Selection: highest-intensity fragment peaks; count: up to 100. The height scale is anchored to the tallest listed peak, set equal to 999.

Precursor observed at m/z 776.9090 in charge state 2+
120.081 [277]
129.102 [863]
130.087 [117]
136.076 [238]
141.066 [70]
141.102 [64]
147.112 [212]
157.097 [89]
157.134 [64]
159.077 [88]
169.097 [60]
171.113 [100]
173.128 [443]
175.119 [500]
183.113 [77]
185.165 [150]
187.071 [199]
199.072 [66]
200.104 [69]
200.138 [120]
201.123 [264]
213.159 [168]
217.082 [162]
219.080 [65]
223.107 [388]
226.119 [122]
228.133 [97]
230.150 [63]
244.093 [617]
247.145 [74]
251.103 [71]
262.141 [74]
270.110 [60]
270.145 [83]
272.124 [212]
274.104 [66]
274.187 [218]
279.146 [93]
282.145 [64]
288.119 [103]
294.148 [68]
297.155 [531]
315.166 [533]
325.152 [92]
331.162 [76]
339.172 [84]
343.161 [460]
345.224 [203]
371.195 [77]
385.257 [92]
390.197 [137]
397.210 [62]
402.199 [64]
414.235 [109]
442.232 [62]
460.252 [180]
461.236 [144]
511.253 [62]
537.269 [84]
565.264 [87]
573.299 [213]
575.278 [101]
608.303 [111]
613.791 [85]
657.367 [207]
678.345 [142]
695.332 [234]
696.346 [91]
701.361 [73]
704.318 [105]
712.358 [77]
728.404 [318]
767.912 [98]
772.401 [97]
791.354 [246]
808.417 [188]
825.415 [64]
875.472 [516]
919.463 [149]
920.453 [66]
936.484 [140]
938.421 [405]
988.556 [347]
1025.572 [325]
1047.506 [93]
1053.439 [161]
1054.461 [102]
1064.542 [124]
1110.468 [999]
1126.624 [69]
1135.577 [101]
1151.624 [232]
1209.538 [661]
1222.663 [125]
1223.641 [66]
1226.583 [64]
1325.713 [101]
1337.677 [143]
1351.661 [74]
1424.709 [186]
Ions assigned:
y1 175.119
y3 385.257
y6 657.367
y7 728.404
y8 875.472
y9 988.556
y10 1151.624
y11 1222.663
y12 1337.677
y13 1424.709
b3 331.162
b4 402.199
b5 565.264
b6 678.345
b7 825.415
a5 537.269
parent-18^2 767.912
internal SDA 274.104
Imm-F 120.081
Imm-Y 136.076
Candidate: KSDAYLFAGSQPLR [0.99]
Mass error: -0.7 ppm
Explained intensity: 22%
Backbone bonds with an ion: 10 of 13
Protein match: Rab GDP dissociation inhibitor (PANT1444_LOCUS5469, A0A7S0HHQ9)
Measured neutral mass: 1551.803 Da

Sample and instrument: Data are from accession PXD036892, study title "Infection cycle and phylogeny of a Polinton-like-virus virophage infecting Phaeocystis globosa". Sample conditions: method: Q Exactive HF. Digestion was done with trypsin. The fragmentation method was HCD.